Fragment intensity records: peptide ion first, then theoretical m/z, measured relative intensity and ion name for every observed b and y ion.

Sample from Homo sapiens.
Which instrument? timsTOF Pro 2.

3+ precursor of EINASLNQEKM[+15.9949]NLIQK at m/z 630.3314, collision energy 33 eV
243.134(66.9) "b2";
275.171(25.9) "y2";
428.214(46.6) "b4";
510.281(100.0) "y8^2";
564.288(58.1) "b10^2";
631.332(52.1) "y10^2";
731.390(57.6) "y12^2";
751.369(43.7) "b13^2";
766.909(38.1) "y13^2";
807.911(34.3) "b14^2";
823.930(95.4) "y14^2";
871.941(49.6) "b15^2";
880.472(11.9) "y15^2";
1019.555(38.5) "y8"

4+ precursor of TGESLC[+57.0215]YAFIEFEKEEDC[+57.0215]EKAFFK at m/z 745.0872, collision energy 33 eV
288.119(61.0) "b3";
294.181(34.3) "y2";
375.151(14.0) "b4";
441.250(36.0) "y3";
465.231(89.6) "y7^2";
488.235(52.3) "b5";
522.745(44.8) "y8^2";
648.266(79.6) "b6";
715.835(100.0) "y11^2";
780.356(11.6) "y12^2";
811.329(22.7) "b7";
853.890(58.7) "y13^2";
882.366(56.4) "b8";
918.411(44.2) "y14^2";
929.455(41.9) "y7";
974.953(57.6) "y15^2";
1024.943(51.2) "b17^2";
1029.435(63.4) "b9";
1044.482(57.6) "y8";
1048.488(91.3) "y16^2";
1084.006(65.1) "y17^2";
1165.538(48.3) "y18^2";
1173.525(28.5) "y9";
1245.553(67.4) "y19^2"

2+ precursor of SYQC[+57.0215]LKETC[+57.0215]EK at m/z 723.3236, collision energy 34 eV
436.186(100.0) "y3";
537.234(59.4) "y4";
539.192(44.0) "b4";
652.276(43.4) "b5";
666.276(48.0) "y5";
794.371(27.4) "y6";
907.455(34.9) "y7";
909.413(65.7) "b7";
1067.486(52.0) "y8"

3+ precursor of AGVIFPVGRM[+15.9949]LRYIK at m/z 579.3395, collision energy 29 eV
228.134(31.9) "b3";
341.218(22.9) "b4";
488.287(6.0) "b5";
576.340(26.5) "y9^2";
579.329(35.2) "b11^2";
579.361(21.4) "y4";
624.866(81.6) "y10^2";
698.400(97.9) "y11^2";
741.429(26.2) "b8";
754.942(100.0) "y12^2";
795.453(26.8) "b14^2";
804.476(46.7) "y13^2";
832.987(56.3) "y14^2"

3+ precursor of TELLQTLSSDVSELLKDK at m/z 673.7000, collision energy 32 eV
231.098(39.2) "b2";
344.182(37.1) "b3";
390.235(15.1) "y3";
457.266(27.5) "b4";
466.277(45.4) "y8^2";
503.319(12.7) "y4";
567.306(49.1) "y10^2";
585.324(24.4) "b5";
610.822(20.6) "y11^2";
616.403(16.1) "y5";
667.364(32.0) "y12^2";
686.372(30.9) "b6";
717.888(42.3) "y13^2";
745.445(30.2) "y6";
781.917(77.0) "y14^2";
799.456(16.5) "b7";
832.477(37.8) "y7";
838.459(100.0) "y15^2";
879.480(42.3) "b16^2";
886.488(36.1) "b8";
895.001(46.7) "y16^2";
931.546(27.1) "y8";
959.523(38.1) "y17^2";
1046.573(31.6) "y9";
1088.547(14.4) "b10";
1133.605(28.2) "y10";
1220.637(21.7) "y11";
1333.721(29.6) "y12";
1434.769(6.9) "y13"

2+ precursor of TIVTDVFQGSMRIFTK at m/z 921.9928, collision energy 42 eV
248.160(100.0) "y2";
395.229(55.5) "y3";
530.282(86.7) "b5";
629.350(85.9) "b6";
664.414(45.3) "y5";
776.419(42.2) "b7";
882.487(43.8) "y7";
904.477(7.0) "b8";
939.508(86.7) "y8";
961.499(41.4) "b9";
1067.567(58.6) "y9";
1214.635(28.1) "y10";
1428.730(39.8) "y12";
1529.778(47.7) "y13";
1595.825(14.1) "b14"

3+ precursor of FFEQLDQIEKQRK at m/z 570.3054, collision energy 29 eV
295.144(26.6) "b2";
401.251(13.1) "y6^2";
424.187(9.7) "b3";
431.272(14.0) "y3";
465.280(32.7) "y7^2";
522.793(18.1) "y8^2";
552.245(11.5) "b4";
559.367(8.4) "y4";
579.336(32.8) "y9^2";
639.822(28.1) "b10^2";
643.365(20.7) "y10^2";
688.410(7.9) "y5";
703.851(17.5) "b11^2";
707.886(100.0) "y11^2";
781.420(50.0) "y12^2";
781.902(16.7) "b12^2";
801.494(5.6) "y6";
908.415(10.9) "b7";
929.553(20.1) "y7";
1044.580(12.5) "y8";
1157.664(3.0) "y9"

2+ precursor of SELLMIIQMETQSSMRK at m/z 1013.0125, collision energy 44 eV
330.166(66.9) "b3";
443.250(68.3) "b4";
574.291(60.0) "b5";
608.318(15.9) "y5";
687.375(100.0) "b6";
736.377(63.4) "y6";
800.459(40.0) "b7";
837.425(42.1) "y7";
928.517(68.9) "b8";
966.467(40.0) "y8";
1097.508(28.3) "y9";
1225.566(23.4) "y10";
1338.650(43.5) "y11";
1451.734(51.0) "y12";
1504.739(18.6) "b13"

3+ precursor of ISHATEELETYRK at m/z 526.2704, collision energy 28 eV
338.182(73.0) "b3";
405.229(74.3) "y6^2";
409.219(65.3) "b4";
466.277(40.1) "y3";
510.267(28.7) "b5";
567.325(38.9) "y4";
620.314(72.5) "y10^2";
639.310(100.0) "b6";
696.367(89.2) "y5";
732.360(77.2) "y12^2";
768.352(49.1) "b7";
809.452(56.3) "y6";
881.436(37.7) "b8";
938.494(19.2) "y7"

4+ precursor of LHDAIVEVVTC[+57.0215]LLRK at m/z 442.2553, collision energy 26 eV
437.214(70.0) "b4";
445.268(100.0) "y7^2";
732.400(54.7) "b13^2";
778.409(6.7) "b7";
790.460(50.7) "y6";
889.529(69.3) "y7";
988.597(33.3) "y8"

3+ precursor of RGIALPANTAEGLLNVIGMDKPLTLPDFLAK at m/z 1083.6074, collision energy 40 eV
511.335(92.7) "b5";
690.382(100.0) "y6";
773.421(90.6) "y14^2";
793.468(9.4) "b8";
803.466(10.4) "y7";
904.514(80.2) "y8";
1114.651(59.4) "y10";
1488.813(51.0) "y13"